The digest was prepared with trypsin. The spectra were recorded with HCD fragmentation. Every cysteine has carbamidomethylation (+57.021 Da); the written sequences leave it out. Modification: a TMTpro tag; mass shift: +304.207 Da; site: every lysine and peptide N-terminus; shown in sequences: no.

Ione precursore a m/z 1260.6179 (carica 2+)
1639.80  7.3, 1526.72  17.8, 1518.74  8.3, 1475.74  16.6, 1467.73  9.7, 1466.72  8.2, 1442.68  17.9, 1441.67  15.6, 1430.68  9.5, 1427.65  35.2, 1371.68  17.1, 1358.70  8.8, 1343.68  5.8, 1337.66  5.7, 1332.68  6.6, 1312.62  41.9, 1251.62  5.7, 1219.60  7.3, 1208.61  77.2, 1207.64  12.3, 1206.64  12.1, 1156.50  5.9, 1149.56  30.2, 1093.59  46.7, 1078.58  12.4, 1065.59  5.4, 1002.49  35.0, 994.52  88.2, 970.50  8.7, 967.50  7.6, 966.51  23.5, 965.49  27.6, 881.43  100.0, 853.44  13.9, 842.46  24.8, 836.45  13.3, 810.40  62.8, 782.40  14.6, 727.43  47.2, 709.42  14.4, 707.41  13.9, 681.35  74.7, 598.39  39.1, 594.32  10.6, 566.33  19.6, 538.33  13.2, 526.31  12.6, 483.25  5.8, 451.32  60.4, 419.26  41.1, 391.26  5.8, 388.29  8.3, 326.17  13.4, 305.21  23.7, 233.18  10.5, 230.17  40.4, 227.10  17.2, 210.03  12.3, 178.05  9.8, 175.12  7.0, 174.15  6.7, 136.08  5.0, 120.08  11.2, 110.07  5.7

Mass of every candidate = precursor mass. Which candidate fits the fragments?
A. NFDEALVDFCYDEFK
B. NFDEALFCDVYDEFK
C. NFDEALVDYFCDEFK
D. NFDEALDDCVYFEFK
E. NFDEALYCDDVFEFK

NFDEALVDYFCDEFK, choice C.

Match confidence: 99%
Peak annotations: imm F = 120.08, imm Y = 136.08, intact tag = 305.21, a1+ = 391.26, b1+ = 419.26, y1+ = 451.32, a2+ = 538.33, b2+ = 566.33, y2+ = 598.39, b3+ = 681.35, y3-H2O+ = 709.42, y3+ = 727.43, a4+ = 782.40, b4+ = 810.40, y4+ = 842.46, a5+ = 853.44, b5+ = 881.43, b6+ = 994.52, y5+ = 1002.49, a7+ = 1065.59, b7+ = 1093.59, y6+ = 1149.56, b8+ = 1208.61, prec-H2O++ = 1251.62, y7+ = 1312.62, a9+ = 1343.68, b9+ = 1371.68, y8+ = 1427.65, b10+ = 1518.74, y9+ = 1526.72, y10+ = 1639.80